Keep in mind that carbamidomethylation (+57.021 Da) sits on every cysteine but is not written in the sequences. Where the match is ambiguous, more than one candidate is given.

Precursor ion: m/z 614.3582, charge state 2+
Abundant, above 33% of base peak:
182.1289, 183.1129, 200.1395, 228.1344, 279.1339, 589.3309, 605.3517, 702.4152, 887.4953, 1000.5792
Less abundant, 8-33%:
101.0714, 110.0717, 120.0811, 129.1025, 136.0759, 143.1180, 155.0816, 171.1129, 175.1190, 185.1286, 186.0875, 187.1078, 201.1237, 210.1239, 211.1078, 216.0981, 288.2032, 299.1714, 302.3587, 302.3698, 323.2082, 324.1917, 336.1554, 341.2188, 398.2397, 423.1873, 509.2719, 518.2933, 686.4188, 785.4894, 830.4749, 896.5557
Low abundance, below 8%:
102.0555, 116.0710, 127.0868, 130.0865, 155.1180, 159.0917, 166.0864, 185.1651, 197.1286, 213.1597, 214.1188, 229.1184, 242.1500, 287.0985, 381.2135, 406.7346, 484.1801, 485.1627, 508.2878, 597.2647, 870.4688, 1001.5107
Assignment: QVLGQIASE[Methyl]IR (0.90)
Molecular formula: C53H94N16O17
Monoisotopic mass: 1226.6983 Da
Precursor error: +2.9 ppm
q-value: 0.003
Stretches of unproven order: Q1-V2, S8-E9
Identified fragments: 175.1190 [y1], 288.2032 [y2], 518.2933 [y4], 589.3309 [y5], 702.4152 [y6], 830.4749 [y7], 887.4953 [y8], 1000.5792 [y9], 228.1344 [b2], 341.2188 [b3], 398.2397 [b4], 406.7346 [y7-H2O^2], 870.4688 [y8-NH3], 210.1239 [b2-H2O], 211.1078 [b2-NH3], 323.2082 [b3-H2O], 324.1917 [b3-NH3], 381.2135 [b4-NH3], 508.2878 [b5-H2O], 509.2719 [b5-NH3], 101.0714 [a1], 200.1395 [a2], 605.3517 [p-H2O^2], 143.1180 [LG-CO internal], 171.1129 [LG internal], 185.1286 [IA internal], 185.1651 [VL-CO internal], 186.0875 [GQ internal], 213.1597 [VL internal], 242.1500 [QI internal], 299.1714 [LGQ internal]

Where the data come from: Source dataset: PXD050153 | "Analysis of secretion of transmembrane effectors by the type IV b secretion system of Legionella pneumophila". In terms of species, the sample is from Legionella pneumophila. Protease used: trypsin. Instrument used: Q Exactive. Fragmentation used: HCD.